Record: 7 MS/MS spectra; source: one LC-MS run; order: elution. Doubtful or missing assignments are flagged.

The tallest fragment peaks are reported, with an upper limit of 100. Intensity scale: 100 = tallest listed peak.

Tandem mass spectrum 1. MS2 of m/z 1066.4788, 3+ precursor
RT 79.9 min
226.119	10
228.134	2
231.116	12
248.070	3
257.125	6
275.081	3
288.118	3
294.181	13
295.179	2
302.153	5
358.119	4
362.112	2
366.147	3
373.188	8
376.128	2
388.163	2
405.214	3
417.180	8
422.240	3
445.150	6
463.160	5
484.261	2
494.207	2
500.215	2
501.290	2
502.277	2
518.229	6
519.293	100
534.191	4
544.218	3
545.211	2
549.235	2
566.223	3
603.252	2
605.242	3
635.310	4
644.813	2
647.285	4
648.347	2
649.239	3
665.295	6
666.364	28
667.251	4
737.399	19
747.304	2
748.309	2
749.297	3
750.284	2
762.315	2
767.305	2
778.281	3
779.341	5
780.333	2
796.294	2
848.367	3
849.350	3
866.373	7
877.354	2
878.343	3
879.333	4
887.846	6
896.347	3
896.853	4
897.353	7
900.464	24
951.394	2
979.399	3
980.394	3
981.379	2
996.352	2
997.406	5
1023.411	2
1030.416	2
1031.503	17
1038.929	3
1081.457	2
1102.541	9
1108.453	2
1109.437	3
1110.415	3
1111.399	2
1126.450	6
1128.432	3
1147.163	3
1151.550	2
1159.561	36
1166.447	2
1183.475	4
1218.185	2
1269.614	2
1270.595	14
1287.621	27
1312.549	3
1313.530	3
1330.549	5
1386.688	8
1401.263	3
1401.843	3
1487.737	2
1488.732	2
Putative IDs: {"MVADTFNSM[+15.9949]EGFSC[+57.0215]NTVQGAMYAFPQFK selected as M+3": "probable"}
Bond coverage: 19 of 27; Protein match: alanine transaminase (PSYICH_LOCUS15622, A0A9P0GGT7); Taxon: Psylliodes chrysocephalus; Observed mass: 3196.415 Da (M+3 peak)
Peak annotations: {"y2 +FK": 294.18, "y3 +Q": 422.24, "y4 +P": 519.29, "y5 +F": 666.36, "y6 +A": 737.40, "y7 +Y": 900.46, "y8 +M": 1031.50, "y9 +A": 1102.54, "y10 +G": 1159.56, "y11 +Q": 1287.62, "y12 +V": 1386.69, "y13 +T": 1487.74, "b2 +MV": 231.12, "b3 +A": 302.15, "b4 +D": 417.18, "b5 +T": 518.23, "b6 +F": 665.30, "b7 +N": 779.34, "b8 +S": 866.37, "y3-NH3": 405.21, "y11-NH3": 1270.60, "b5-H2O": 500.22, "b6-H2O": 647.29, "b7-NH3": 762.32, "b8-H2O": 848.37, "b8-NH3": 849.35, "internal PQ": 226.12, "internal VQ": 228.13, "internal SC[+57.0215]": 248.07, "internal QGA": 257.13, "internal C[+57.0215]N": 275.08, "internal ADT": 288.12, "internal C[+57.0215]NT-H2O": 358.12, "internal SC[+57.0215]N": 362.11, "internal AMY": 366.15, "internal FPQ": 373.19, "internal C[+57.0215]NT": 376.13, "internal QGAM": 388.16, "internal SC[+57.0215]NT": 463.16, "y13 13C": 1488.73}

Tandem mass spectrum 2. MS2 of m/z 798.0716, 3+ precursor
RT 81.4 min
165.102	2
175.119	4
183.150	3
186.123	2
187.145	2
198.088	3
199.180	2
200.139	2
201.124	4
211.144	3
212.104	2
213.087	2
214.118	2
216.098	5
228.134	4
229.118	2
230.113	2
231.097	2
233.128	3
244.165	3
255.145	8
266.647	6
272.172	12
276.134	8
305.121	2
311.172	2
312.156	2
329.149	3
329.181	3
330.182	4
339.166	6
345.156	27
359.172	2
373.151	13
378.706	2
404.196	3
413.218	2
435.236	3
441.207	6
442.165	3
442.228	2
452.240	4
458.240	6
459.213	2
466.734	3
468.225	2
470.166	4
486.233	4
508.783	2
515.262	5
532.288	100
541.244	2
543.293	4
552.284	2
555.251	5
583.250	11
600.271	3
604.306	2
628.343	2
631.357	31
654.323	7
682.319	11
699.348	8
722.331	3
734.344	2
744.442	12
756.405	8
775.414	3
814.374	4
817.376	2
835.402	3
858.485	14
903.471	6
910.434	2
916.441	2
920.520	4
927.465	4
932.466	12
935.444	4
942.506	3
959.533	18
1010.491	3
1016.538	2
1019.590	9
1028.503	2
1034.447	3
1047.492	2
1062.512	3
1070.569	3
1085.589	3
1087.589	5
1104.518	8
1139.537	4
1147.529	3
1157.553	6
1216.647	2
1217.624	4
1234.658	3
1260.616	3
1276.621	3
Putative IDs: {"HTLYIQFLSALGDPLGNFC[+57.0215]PK selected as M+1": "probable"}
Bond coverage: 13 of 20; Protein match: Bifunctional coenzyme A synthase (PSYICH_LOCUS5168, A0A9P0GC25); Taxon: Psylliodes chrysocephalus; Observed mass: 2391.193 Da (M+1 peak)
Peak annotations: {"y2 +PK": 244.17, "y3 +C[+57.0215]": 404.20, "y4++ +F": 276.13, "y6 +GN": 722.33, "y7 +L": 835.40, "y8 +P": 932.47, "y8++": 466.73, "y9 +D": 1047.49, "y10 +G": 1104.52, "b4": 515.26, "b5 +I": 628.34, "b6 +Q": 756.41, "b6++": 378.71, "b7 +F": 903.47, "b7++": 452.24, "b8++ +L": 508.78, "b9-H2O": 1085.59, "b9-H2O++": 543.29}

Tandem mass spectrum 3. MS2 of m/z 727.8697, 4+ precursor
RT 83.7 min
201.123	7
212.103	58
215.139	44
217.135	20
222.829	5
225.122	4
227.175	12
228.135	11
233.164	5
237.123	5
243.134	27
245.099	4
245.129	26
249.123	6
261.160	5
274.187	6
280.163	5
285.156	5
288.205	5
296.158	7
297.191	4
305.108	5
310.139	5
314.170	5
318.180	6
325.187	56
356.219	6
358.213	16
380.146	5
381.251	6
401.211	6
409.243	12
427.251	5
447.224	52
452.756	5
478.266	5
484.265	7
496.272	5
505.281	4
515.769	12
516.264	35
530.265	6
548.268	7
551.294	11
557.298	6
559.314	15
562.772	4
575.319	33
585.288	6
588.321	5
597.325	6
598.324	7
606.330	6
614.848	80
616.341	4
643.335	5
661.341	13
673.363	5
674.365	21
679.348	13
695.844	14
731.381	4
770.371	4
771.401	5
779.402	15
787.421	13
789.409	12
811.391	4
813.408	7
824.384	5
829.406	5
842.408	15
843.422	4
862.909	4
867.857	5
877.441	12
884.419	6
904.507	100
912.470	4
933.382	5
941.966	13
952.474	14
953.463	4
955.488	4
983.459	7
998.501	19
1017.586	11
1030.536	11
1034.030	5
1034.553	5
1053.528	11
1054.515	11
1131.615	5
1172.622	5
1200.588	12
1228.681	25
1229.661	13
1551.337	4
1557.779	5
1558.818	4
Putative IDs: {"LGNPDEFAHLVQSIIENPM[+15.9949]LN[+0.9840]GEVVR": "unlikely", "LGNPDEFAHLVQSIIEN[+0.9840]PM[+15.9949]LNGEVVR": "unlikely", "LGNPDEFAHLVQSIIENPM[+15.9949]LNGEVVR selected as M+1": "unlikely"}
The 1 Da shift has two readings: isotope or deamidation.
Observed mass: 2907.450 Da
Peak annotations for the leading candidate: {"y2 +VR": 274.19, "y5 +GEV": 559.31, "y5++": 280.16, "y7 +LN[+0.9840]": 787.42, "y9++ +PM[+15.9949]": 516.26, "b3 +LGN": 285.16, "b12++": 661.34, "y9-CH4SO++": 484.27, "b13-H2O++": 695.84}

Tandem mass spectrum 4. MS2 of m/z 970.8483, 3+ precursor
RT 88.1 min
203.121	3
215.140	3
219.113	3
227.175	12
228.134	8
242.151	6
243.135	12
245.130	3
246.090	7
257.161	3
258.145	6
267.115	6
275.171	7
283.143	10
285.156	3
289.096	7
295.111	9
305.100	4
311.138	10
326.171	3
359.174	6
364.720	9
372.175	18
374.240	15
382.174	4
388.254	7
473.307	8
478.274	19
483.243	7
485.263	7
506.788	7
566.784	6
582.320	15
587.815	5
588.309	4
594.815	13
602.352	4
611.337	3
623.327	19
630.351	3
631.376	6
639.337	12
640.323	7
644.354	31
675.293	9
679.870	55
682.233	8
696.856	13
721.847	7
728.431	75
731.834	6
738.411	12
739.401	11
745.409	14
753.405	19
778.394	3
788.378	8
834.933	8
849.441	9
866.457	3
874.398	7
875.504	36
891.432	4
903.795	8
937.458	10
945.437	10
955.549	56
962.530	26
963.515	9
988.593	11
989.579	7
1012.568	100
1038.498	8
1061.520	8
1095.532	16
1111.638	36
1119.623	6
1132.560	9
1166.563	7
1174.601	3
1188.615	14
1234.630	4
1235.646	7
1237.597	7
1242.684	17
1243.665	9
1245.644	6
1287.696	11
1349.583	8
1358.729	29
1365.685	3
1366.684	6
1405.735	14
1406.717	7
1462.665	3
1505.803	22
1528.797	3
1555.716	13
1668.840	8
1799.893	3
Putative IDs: {"ILAGELDHLPEVAFYMVGPIE[+14.0157]EVVQK": "probable", "ILAGELDHLPEVAFYMVGPIEE[+14.0157]VVQK": "unlikely"}
The site of the modification is ambiguous.
Bond coverage: 16 of 25; Protein match: ATP synthase subunit beta (PSYICH_LOCUS10510, A0A9P0GE64); Taxon: Psylliodes chrysocephalus; Observed mass: 2909.523 Da
Peak annotations for the leading candidate: {"y2 +QK": 275.17, "y3 +V": 374.24, "y4 +V": 473.31, "y5 +E": 602.35, "y6 +E[+14.0157]": 745.41, "y8 +PI": 955.55, "y8++": 478.27, "y9 +G": 1012.57, "y9++": 506.79, "y10 +V": 1111.64, "y11 +M": 1242.68, "y12 +Y": 1405.74, "b2 +IL": 227.18, "b8": 849.44, "b9 +L": 962.53, "b11 +PE": 1188.62, "b11++": 594.82, "b12 +V": 1287.70, "b12++": 644.35, "b13 +A": 1358.73, "b13++": 679.87, "b14 +F": 1505.80, "b14++": 753.41, "b15 +Y": 1668.84, "b15++": 834.93, "b16 +M": 1799.89, "y2-H2O": 257.16, "y2-NH3": 258.15, "internal EL-CO": 215.14, "internal AF": 219.11, "internal VQ": 228.13, "internal LAG": 242.15, "internal EL": 243.14, "internal YM-CO": 267.12, "internal FY-CO": 283.14, "internal YM": 295.11, "internal FY": 311.14, "internal PEV": 326.17, "internal E[+14.0157]EV": 372.18, "internal AFY": 382.17, "internal PIE[+14.0157]E": 483.24, "internal IE[+14.0157]EV": 485.26}

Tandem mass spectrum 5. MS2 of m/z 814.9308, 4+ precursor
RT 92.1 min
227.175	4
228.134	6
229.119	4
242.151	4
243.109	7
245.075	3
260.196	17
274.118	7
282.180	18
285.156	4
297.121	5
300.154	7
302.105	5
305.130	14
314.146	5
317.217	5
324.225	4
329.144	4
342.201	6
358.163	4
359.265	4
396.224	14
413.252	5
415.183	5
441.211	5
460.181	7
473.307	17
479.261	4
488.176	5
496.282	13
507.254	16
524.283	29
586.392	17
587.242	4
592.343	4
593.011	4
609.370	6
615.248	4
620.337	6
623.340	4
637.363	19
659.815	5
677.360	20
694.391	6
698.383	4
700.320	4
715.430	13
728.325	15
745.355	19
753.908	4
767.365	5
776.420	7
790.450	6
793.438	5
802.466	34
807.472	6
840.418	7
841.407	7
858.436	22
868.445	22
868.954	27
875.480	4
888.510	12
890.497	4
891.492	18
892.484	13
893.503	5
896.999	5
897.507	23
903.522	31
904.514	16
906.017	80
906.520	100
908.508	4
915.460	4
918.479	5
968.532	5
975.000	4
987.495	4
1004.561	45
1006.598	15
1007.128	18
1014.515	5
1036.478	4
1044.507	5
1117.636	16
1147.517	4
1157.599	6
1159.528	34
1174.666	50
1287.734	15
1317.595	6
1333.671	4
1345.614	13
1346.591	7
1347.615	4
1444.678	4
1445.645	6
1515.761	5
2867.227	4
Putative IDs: {"LADMSNLLGEDWVPLANQLGLTTSEINVIK selected as M+2": "confident"}
Bond coverage: 18 of 29; Protein match: Ankyrin-2 (PSYICH_LOCUS9290, A0A9P0CU19); Taxon: Psylliodes chrysocephalus; Observed mass: 3255.694 Da (M+2 peak)
Peak annotations: {"y2 +IK": 260.20, "y3 +V": 359.27, "y4 +N": 473.31, "y5 +I": 586.39, "y6 +E": 715.43, "y7 +S": 802.47, "y8 +T": 903.52, "y9 +T": 1004.56, "y10 +L": 1117.64, "y11 +G": 1174.67, "y17++": 906.02, "b3 +LAD": 300.15, "b7": 745.36, "b8 +L": 858.44, "b9 +G": 915.46, "b10 +E": 1044.51, "b11 +D": 1159.53, "b12 +W": 1345.61, "b13 +V": 1444.68, "y17-NH3++": 897.51, "b6-NH3": 615.25, "b7-NH3": 728.33, "b8-H2O": 840.42, "b8-NH3": 841.41, "internal LL": 227.18, "internal NL": 228.13, "internal QL": 242.15, "internal NQ": 243.11, "internal ED": 245.08, "internal PLA": 282.18, "internal ANQ": 314.15, "internal PLAN": 396.22, "internal LGED": 415.18, "internal GEDW": 488.18, "internal PLANQ": 524.28, "internal PLANQL": 637.36, "y17++ 13C": 906.52}

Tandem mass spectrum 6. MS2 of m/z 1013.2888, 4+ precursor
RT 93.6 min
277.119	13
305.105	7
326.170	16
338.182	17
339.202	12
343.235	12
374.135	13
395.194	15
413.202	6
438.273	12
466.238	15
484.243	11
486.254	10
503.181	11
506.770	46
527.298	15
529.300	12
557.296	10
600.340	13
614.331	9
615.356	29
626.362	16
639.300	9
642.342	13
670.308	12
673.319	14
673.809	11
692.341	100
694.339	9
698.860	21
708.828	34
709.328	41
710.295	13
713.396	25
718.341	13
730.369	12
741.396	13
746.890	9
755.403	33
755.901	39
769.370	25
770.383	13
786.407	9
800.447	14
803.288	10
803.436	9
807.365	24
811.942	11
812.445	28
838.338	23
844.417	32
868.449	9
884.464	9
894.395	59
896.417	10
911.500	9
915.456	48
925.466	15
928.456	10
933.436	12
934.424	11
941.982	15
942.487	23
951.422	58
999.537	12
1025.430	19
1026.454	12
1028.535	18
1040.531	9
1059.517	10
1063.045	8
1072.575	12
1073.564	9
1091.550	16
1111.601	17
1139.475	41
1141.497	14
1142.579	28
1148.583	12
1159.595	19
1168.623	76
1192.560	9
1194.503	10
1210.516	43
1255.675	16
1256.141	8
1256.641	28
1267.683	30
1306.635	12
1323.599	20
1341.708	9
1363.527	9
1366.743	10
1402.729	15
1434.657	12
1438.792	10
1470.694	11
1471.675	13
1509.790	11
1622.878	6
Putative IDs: {"VKGNQVSPTELENLIMEIEGITDVAVVGVPDSLAGEVPK selected as M+3": "confident"}
Bond coverage: 21 of 38; Protein match: Luciferin 4-monooxygenase (PSYICH_LOCUS7509, A0A9P0CUF8); Taxon: Psylliodes chrysocephalus; Observed mass: 4049.126 Da (M+3 peak)
Peak annotations: {"y3 +VPK": 343.24, "y5 +GE": 529.30, "y6 +A": 600.34, "y8 +SL": 800.45, "y10++ +PD": 506.77, "y11 +V": 1111.60, "y12 +G": 1168.62, "y13 +V": 1267.68, "y14 +V": 1366.74, "b5": 527.30, "b6 +V": 626.36, "b7 +S": 713.40, "b9 +PT": 911.50, "b10 +E": 1040.53, "b13++ +LEN": 698.86, "b14 +L": 1509.79, "b14++": 755.40, "b15 +I": 1622.88, "b15++": 811.94, "b17++ +ME": 941.98, "b19++ +IE": 1063.05, "b20++ +G": 1091.55, "b23++ +ITD": 1256.14, "b14-NH3++": 746.89, "b15-NH3++": 803.44, "b16-H2O++": 868.45, "internal EVP": 326.17, "internal PDSL": 413.20, "internal PDSLA": 484.24, "b14++ 13C": 755.90, "b15++ 13C": 812.45, "b17++ 13C": 942.49, "b23++ 13C": 1256.64}

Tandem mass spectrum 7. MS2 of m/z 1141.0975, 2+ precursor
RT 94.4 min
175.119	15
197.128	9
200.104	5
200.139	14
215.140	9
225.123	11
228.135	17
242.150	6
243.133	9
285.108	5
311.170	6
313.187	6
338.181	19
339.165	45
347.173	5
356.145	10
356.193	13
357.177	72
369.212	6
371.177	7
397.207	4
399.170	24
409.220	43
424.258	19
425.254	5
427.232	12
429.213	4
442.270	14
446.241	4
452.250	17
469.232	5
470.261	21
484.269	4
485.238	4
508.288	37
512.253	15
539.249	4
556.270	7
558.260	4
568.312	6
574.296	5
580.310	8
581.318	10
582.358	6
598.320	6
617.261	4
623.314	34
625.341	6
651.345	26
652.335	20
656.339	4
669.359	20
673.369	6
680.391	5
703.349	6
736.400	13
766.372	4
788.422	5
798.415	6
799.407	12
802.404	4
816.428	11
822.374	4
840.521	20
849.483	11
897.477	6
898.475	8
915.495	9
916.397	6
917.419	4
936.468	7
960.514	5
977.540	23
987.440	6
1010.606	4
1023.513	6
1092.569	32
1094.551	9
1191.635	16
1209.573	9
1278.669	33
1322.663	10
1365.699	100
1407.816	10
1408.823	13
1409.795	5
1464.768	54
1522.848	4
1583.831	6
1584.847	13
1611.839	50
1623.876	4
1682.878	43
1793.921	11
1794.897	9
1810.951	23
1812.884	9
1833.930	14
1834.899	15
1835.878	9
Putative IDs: {"EINIQAFVSSVDQLIDVAYR selected as M+1": "confident"}
Bond coverage: 18 of 19; Protein match: Vitellogenin (PSYICH_LOCUS4159, A0A9P0GA57); Taxon: Psylliodes chrysocephalus; Observed mass: 2280.180 Da (M+1 peak)
Peak annotations: {"y1 +R": 175.12, "y2 +Y": 338.18, "y3 +A": 409.22, "y4 +V": 508.29, "y5 +D": 623.31, "y6 +I": 736.40, "y7 +L": 849.48, "y8 +Q": 977.54, "y9 +D": 1092.57, "y10 +V": 1191.64, "y11 +S": 1278.67, "y12 +S": 1365.70, "y13 +V": 1464.77, "y14 +F": 1611.84, "y15 +A": 1682.88, "b2 +EI": 243.13, "b3 +N": 357.18, "b4 +I": 470.26, "b5 +Q": 598.32, "b6 +A": 669.36, "b7 +F": 816.43, "b8 +V": 915.50, "y8-NH3": 960.51, "y16-NH3": 1793.92, "b2-H2O": 225.12, "b3-H2O": 339.17, "b4-H2O": 452.25, "b5-H2O": 580.31, "b6-H2O": 651.35, "b6-NH3": 652.34, "b7-H2O": 798.42, "b7-NH3": 799.41, "b8-H2O": 897.48, "b8-NH3": 898.48, "a2": 215.14, "internal QA": 200.10, "internal IN-CO": 200.14, "internal IN": 228.14, "internal IQ": 242.15, "internal IQA": 313.19, "internal QAF": 347.17, "internal NIQ": 356.19, "internal NIQA": 427.23, "internal QAFV": 446.24, "b5-H2O 13C": 581.32}

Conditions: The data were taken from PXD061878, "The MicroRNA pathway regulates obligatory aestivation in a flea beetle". The biological source of the sample is Psylliodes chrysocephalus. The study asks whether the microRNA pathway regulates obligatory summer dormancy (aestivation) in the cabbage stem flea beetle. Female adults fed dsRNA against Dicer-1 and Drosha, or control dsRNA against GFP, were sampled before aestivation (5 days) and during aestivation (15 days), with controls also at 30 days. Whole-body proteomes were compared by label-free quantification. Sample details: material: whole body, adult females (pool of 4). Digestion of the proteins employed trypsin. The fragmentation method was HCD, and the measurements were made on Q Exactive.